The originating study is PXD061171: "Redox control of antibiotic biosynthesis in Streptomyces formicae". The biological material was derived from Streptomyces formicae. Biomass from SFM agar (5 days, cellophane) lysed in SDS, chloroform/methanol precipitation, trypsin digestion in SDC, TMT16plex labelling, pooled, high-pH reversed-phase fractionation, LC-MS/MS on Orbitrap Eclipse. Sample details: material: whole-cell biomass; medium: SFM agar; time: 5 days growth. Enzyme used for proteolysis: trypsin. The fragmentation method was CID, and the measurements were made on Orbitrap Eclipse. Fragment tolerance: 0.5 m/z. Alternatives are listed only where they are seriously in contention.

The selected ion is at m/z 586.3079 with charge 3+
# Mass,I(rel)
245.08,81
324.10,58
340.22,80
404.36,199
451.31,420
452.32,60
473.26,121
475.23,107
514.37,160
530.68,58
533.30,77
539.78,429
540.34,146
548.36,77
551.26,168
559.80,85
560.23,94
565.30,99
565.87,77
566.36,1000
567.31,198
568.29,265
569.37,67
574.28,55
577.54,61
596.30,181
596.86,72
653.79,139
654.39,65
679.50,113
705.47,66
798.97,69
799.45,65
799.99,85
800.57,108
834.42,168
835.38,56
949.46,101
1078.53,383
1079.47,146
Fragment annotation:
451.31 → y1
566.36 → y2
679.50 → y3
340.22 → y3++
404.36 → b1
533.30 → b2
705.47 → b4
834.42 → b5
949.46 → b6
475.23 → b6++
1078.53 → b7
539.78 → b7++
596.30 → b8++
653.79 → b9++
548.36 → y2-H2O
530.68 → b7-H2O++
452.32 → y1 M+1
567.31 → y2 M+1
835.38 → b5 M+1
1079.47 → b7 M+1
First choice: [+304.2071]-VEGDEDELDK[+304.2071] (99%)
Formula: C62[13C]14H123N13[15N]4O29
Monoisotopic mass: 1755.9024 Da
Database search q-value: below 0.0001
Species: Streptomyces formicae
Measured neutral mass: 1755.902 Da
Order taken from the database: G3-D4